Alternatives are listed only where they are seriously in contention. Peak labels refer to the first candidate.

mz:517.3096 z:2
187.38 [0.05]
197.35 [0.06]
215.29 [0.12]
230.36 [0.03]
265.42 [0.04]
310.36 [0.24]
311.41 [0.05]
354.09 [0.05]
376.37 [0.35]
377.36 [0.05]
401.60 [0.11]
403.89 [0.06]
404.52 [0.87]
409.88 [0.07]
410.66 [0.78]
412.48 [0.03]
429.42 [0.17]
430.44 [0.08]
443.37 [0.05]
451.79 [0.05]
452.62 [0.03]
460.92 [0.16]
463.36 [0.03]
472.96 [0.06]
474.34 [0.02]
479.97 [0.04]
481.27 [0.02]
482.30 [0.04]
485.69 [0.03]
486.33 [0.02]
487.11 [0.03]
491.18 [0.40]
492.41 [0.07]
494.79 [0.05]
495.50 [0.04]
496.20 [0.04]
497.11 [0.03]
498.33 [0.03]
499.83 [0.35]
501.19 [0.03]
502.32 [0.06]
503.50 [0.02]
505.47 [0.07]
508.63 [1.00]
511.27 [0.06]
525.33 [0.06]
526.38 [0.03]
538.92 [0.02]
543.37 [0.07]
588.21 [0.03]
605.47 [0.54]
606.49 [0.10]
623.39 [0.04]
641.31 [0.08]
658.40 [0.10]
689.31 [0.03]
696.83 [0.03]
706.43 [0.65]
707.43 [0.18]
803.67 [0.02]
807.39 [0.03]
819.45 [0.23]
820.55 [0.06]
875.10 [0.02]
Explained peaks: 215.29 is b2, 310.36 is b3-H2O, 376.37 is y1, 377.36 is y1 M+1, 410.66 is y5++, 429.42 is b4, 460.92 is y6++, 474.34 is y2-NH3, 491.18 is y2, 508.63 is p-H2O++, 525.33 is b5-H2O, 543.37 is b5, 605.47 is y3, 606.49 is y3 M+1, 641.31 is b6-NH3, 658.40 is b6, 706.43 is y4, 707.43 is y4 M+1, 819.45 is y5, 820.55 is y5 M+1
Rank 1: ITITNDK[TMT6plex] (prob. 99%)
Theoretical neutral mass: 1032.6018 Da | Precursor error: +2.7 ppm | Intensity explained: 64% | Cleavages seen: 6 of 6 | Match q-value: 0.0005 | Order not shown by the fragments: none

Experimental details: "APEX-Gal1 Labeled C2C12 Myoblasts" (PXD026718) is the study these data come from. Organism of origin: Mus musculus. Experimental condition: strain: C2C12; material: myoblast cells; treatment: APEX-galectin-1 proximity labeling; extract: streptavidin enrichment of biotinylated proteins. Digest: trypsin. The instrument was Orbitrap Fusion, and the fragmentation method was CID. Fragments were measured at unit resolution, so match them within 0.5 m/z.